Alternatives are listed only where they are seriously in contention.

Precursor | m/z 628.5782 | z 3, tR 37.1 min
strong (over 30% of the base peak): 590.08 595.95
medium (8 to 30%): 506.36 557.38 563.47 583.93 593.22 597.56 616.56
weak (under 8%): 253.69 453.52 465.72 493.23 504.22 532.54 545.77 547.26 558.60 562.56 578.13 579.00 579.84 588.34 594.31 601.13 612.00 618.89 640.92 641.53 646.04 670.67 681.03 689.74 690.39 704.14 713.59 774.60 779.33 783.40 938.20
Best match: THSTSSS(ph)IGS(ph)GESPFSR (tentative) / THSTS(ph)SSIGS(ph)GESPFSR (doubtful) / THSTSS(ph)SIGS(ph)GESPFSR (doubtful) / THS(ph)TSSSIGS(ph)GESPFSR (doubtful)
The fragments leave the site open.
Taxon: Mus musculus
Assignments for the leading candidate: precursor-98^3 at 595.95, y5 at 593.22, b12-98^2 at 597.56, y4 at 506.36, b10-98^2 at 504.22, y5+i at 594.31, y4^2 at 253.69, b8-98 at 783.40, y15-98^2 at 774.60, y7 at 779.33, b13-98^2 at 640.92

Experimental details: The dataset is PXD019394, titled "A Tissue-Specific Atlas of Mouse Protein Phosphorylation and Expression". The sample originates from Mus musculus. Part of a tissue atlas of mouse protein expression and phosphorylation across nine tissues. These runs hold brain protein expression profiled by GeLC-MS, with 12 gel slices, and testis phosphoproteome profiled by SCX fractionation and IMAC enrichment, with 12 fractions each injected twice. Experimental condition: run type: fraction series; material: testis; extract: phosphopeptides, SCX-IMAC enrichment; fraction: 6. Proteolysis was carried out with trypsin. Recorded with CID fragmentation (instrument: LTQ Orbitrap). The fragment scans are low resolution (about ±0.5 m/z).